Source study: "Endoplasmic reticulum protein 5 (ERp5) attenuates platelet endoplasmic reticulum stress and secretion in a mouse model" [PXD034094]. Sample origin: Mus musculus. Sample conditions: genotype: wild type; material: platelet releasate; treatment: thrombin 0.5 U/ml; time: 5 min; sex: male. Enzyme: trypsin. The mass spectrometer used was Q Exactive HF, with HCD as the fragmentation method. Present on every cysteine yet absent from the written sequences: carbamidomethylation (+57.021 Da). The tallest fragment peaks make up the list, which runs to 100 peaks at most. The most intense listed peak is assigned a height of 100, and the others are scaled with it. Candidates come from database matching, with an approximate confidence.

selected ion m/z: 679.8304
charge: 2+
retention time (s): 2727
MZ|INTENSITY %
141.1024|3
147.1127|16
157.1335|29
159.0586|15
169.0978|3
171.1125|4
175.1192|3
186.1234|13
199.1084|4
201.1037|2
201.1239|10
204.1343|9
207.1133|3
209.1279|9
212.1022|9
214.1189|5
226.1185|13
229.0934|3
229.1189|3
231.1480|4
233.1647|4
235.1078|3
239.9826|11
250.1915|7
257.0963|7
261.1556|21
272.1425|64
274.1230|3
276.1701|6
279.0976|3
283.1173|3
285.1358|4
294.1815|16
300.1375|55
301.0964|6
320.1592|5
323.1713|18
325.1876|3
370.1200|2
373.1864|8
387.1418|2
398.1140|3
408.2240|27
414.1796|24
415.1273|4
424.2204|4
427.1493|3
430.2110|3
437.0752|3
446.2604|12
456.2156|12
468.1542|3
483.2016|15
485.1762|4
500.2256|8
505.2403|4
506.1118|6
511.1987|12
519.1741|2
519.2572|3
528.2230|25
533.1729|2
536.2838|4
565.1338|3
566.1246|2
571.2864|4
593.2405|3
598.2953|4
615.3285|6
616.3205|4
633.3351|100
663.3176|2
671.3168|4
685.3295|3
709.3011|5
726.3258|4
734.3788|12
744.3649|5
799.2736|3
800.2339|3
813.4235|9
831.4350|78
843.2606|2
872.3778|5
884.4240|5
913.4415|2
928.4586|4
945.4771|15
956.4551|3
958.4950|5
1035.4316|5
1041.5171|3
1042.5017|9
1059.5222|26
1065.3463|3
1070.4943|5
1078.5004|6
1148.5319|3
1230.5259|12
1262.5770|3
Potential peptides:
  [+26.0157]-LCNNPTPQFGGK [very likely, 90%]
Modified residues: an acetaldehyde adduct on the N-terminus; Calculated mass: 1357.6449 Da; Precursor mass error: +1.0 ppm; Matched intensity: 62%; Bonds covered: 10 of 11; Source protein: Thrombospondin-1 (Thbs1, P35441); Protein positions: 518-529; Residues the ladder does not order: L1-C2
Ion assignments: 147.1127 y1+; 204.1343 y2+; 261.1556 y3+; 408.2240 y4+; 536.2838 y5+; 633.3351 y6+; 734.3788 y7+; 831.4350 y8+; 945.4771 y9+; 1059.5222 y10+; 300.1375 b2+; 414.1796 b3+; 528.2230 b4+; 726.3258 b6+; 186.1234 y2-H2O+; 519.2572 y5-NH3+; 813.4235 y8-H2O+; 928.4586 y9-NH3+; 1041.5171 y10-H2O+; 1042.5017 y10-NH3+; 511.1987 b4-NH3+; 709.3011 b6-NH3+; 272.1425 a2+; 500.2256 a4+; 671.3168 precursor-NH3++; 171.1125 int. PT-CO; 199.1084 int. PT; 212.1022 int. NP; 226.1185 int. PQ; 229.0934 int. NN; 373.1864 int. PQF; 424.2204 int. PTPQ; 430.2110 int. PQFG; 571.2864 int. PTPQF